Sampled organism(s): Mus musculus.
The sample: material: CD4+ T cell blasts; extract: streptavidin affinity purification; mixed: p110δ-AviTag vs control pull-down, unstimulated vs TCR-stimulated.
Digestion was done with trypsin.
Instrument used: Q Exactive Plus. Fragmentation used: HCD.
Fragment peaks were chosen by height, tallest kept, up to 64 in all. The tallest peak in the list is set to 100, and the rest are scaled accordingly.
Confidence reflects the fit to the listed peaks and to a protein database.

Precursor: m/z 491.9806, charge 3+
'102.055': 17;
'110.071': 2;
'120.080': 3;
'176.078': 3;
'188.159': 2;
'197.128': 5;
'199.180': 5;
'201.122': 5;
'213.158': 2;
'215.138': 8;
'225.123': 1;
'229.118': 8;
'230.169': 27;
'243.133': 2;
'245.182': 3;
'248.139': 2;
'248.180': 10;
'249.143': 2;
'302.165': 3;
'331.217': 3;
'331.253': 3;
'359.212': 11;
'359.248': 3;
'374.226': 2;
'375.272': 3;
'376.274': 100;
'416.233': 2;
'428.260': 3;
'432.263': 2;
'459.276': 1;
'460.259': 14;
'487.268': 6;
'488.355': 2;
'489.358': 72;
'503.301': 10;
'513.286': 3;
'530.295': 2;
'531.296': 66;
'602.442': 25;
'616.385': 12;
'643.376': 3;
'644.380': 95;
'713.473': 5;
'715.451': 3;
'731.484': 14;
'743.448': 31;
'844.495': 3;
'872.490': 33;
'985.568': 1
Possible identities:
1) (+229.16)-Q(+0.98)TALVELLK(+229.16) - confident
Modifications: a TMT 6/10/11-plex tag on the N-terminus, deamidation on Q1 and a TMT 6/10/11-plex tag on K9
Chemical formula: C62[13C]8H122N12[15N]2O19
Precursor mass error: -1.4 ppm
Intensity explained: 90%
Cleavages seen: 8 of 8
Taxon: Bos taurus
Order not shown by the fragments: none
Peak labels:
'102.055': 17 "imm E";
'110.071': 2 "none";
'120.080': 3 "none";
'176.078': 3 "none";
'188.159': 2 "none";
'197.128': 5 "none";
'199.180': 5 "none";
'201.122': 5 "internal VE-CO";
'213.158': 2 "internal LV";
'215.138': 8 "internal EL-CO";
'225.123': 1 "internal EL-H2O";
'229.118': 8 "internal VE";
'230.169': 27 "cleaved tag";
'243.133': 2 "internal EL";
'245.182': 3 "y2^2";
'248.139': 2 "none";
'248.180': 10 "none";
'249.143': 2 "none";
'302.165': 3 "none";
'331.217': 3 "a1";
'331.253': 3 "none";
'359.212': 11 "b1";
'359.248': 3 "y1-NH3";
'374.226': 2 "none";
'375.272': 3 "none";
'376.274': 100 "y1";
'416.233': 2 "none";
'428.260': 3 "none";
'432.263': 2 "a2";
'459.276': 1 "none";
'460.259': 14 "b2";
'487.268': 6 "none";
'488.355': 2 "none";
'489.358': 72 "y2";
'503.301': 10 "a3";
'513.286': 3 "b3-H2O";
'530.295': 2 "none";
'531.296': 66 "b3";
'602.442': 25 "y3";
'616.385': 12 "a4";
'643.376': 3 "none";
'644.380': 95 "b4";
'713.473': 5 "y4-H2O";
'715.451': 3 "a5";
'731.484': 14 "y4";
'743.448': 31 "b5";
'844.495': 3 "a6";
'872.490': 33 "b6";
'985.568': 1 "b7"